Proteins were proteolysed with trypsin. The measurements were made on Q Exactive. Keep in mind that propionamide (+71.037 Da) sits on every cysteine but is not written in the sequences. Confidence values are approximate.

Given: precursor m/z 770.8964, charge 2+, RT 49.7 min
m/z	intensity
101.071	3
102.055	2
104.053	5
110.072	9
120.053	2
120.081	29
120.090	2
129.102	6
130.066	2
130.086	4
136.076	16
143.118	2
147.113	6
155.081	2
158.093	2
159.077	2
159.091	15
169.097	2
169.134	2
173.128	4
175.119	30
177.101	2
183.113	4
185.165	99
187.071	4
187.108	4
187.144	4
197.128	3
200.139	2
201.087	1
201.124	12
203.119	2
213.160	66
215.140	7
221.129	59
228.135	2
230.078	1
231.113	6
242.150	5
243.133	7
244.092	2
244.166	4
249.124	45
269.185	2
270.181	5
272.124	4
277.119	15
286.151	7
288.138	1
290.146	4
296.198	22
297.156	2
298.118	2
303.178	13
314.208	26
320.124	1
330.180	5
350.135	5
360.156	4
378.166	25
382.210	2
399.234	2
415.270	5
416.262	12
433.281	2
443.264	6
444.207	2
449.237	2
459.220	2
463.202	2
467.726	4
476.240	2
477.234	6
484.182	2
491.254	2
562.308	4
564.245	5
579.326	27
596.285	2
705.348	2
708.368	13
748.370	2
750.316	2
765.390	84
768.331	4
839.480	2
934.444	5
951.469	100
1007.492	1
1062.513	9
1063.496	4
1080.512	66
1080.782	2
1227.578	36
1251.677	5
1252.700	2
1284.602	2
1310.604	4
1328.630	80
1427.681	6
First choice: IVTFEWGEYLQR (99%)
Modified residues: none | Order not shown by the fragments: I1-V2
Explained peaks:
101.071 imm. Q
102.055 imm. E
120.081 imm. F
136.076 imm. Y
158.093 y1-NH3
159.077 int. GE-CO
159.091 imm. W
173.128 int. VT-CO
175.119 y1
183.113 int. VT-H2O
185.165 a2
187.071 int. GE
201.124 int. VT
213.160 b2
221.129 int. TF-CO
231.113 int. TF-H2O
242.150 int. LQ
249.124 int. TF
277.119 int. FE
286.151 y2-NH3
296.198 b3-H2O
303.178 y2
314.208 b3
350.135 int. GEY
360.156 int. TFE-H2O
378.166 int. TFE
399.234 y3-NH3
416.262 y3
443.264 b4-H2O
463.202 int. FEW
467.726 y7-NH3++
476.240 y7++
477.234 int. VTFE
564.245 int. TFEW
579.326 y4
705.348 y11-H2O++
708.368 y5
748.370 y6-NH3
765.390 y6
934.444 y7-NH3
951.469 y7
1080.512 y8
1227.578 y9
1328.630 y10